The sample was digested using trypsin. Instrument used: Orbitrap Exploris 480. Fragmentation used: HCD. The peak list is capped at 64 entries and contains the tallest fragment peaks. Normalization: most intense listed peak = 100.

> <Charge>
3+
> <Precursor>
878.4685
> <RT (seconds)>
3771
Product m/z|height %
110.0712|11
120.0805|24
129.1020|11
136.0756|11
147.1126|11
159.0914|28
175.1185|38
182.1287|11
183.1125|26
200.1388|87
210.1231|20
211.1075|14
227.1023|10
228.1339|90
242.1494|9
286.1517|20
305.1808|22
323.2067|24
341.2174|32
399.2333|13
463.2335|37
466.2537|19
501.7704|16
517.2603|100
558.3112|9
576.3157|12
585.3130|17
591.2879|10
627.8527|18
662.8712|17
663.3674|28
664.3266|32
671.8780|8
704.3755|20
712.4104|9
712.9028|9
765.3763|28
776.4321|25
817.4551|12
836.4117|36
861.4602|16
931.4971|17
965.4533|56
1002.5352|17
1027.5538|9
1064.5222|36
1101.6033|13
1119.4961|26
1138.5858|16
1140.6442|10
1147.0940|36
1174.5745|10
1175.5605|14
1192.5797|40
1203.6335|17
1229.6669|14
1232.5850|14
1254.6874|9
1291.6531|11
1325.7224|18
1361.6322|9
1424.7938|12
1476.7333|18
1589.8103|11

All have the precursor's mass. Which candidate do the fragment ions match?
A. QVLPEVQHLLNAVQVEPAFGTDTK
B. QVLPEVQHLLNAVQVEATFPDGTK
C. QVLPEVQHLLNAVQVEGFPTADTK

(B)

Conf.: almost certain
Peaks accounted for:
| m/z | ion |
|---|---|
| 517.2603 | y5 |
| 228.1339 | b2 |
| 200.1388 | a2 |
| 965.4533 | y9 |
| 1192.5797 | y11 |
| 1147.0940 | y21++ |
| 1064.5222 | y10 |
| 836.4117 | y8 |
| 341.2174 | b3 |
| 664.3266 | y6 |
| 765.3763 | y7 |
| 663.3674 | b12-NH3++ |
| 776.4321 | b7-H2O |
| 120.0805 | imm F |
| 323.2067 | b3-H2O |
| 305.1808 | y3 |
| 704.3755 | int. PEVQHL |
| 210.1231 | b2-H2O |
| 466.2537 | b8++ |
| 1476.7333 | y14 |
| 1325.7224 | b12-NH3 |
| 1203.6335 | y22++ |
| 931.4971 | b8 |
| 662.8712 | b12-H2O++ |
| 1138.5858 | y21-NH3++ |
| 1175.5605 | y11-NH3 |
| 211.1075 | b2-NH3 |
| 1424.7938 | b13-NH3 |
| 147.1126 | y1 |
| 1589.8103 | y15 |
| 110.0712 | imm H |
| 1291.6531 | y12 |
| 129.1020 | y1-H2O |
| 1174.5745 | y11-H2O |
| 227.1023 | int. PE |
| 591.2879 | int. PEVQH |
| 1140.6442 | b10-NH3 |
| 712.4104 | b13-H2O++ |
| 1027.5538 | b9-NH3 |
| 1254.6874 | b11-NH3 |
| 712.9028 | b13-NH3++ |
| 671.8780 | b12++ |